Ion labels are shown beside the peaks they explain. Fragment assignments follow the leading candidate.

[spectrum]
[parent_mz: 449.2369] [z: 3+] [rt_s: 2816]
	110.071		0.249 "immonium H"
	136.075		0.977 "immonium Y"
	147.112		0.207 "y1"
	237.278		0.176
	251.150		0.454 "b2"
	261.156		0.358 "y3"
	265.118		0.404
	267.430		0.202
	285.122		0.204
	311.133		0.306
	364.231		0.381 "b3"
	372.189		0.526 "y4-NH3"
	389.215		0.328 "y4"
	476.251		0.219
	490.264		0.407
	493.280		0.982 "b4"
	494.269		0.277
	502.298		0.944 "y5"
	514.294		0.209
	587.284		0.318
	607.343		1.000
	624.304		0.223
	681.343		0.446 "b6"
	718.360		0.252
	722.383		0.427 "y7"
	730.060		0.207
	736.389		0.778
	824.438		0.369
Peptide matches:
  HLIEMGYLQGGK: 99%
Modified residues: none | Chemical formula: C60H96N16O17S | Matched intensity: 53% | Bonds covered: 9 of 11 | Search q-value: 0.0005 | Protein: N-acylneuraminate cytidylyltransferase (Cmas, P69060) | Residues: 221-232 | Species: Rattus norvegicus | Neutral mass: 1344.689 Da | Residues the ladder does not order: H1-L2

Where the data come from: Sampled organism(s): Rattus norvegicus. The protease here was trypsin. MS/MS on Orbitrap Exploris 480, fragmentation by HCD.